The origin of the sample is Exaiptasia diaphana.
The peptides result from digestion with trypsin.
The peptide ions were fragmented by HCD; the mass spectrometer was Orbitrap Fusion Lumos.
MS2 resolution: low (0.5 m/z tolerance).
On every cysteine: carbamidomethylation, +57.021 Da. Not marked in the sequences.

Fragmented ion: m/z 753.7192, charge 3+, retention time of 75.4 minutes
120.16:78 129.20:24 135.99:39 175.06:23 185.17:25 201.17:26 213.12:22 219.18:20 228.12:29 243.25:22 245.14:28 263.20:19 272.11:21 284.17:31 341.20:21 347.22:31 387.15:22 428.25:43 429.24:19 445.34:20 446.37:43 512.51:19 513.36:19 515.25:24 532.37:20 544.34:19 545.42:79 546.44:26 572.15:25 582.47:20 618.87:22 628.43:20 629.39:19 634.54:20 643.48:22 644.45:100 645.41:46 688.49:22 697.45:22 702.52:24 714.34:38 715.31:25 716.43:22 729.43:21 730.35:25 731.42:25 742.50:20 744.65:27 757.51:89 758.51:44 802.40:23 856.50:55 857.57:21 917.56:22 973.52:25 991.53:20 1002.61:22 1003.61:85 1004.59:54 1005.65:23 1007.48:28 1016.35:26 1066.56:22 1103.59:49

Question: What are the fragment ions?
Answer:
644.45,y6
757.51,y7
1003.61,y9
545.42,y5
120.16,immonium F
856.50,y8
1004.59,y9 13C
645.41,y6 13C
758.51,y7 13C
446.37,y4
714.34,b7
347.22,y3
546.44,y5 13C
185.17,a2
702.52,b13^2
175.06,y1
213.12,b2
857.57,y8 13C
513.36,b5

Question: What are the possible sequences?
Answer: VLDNASNPADCVFVLVVVGDR
P(correct): 99%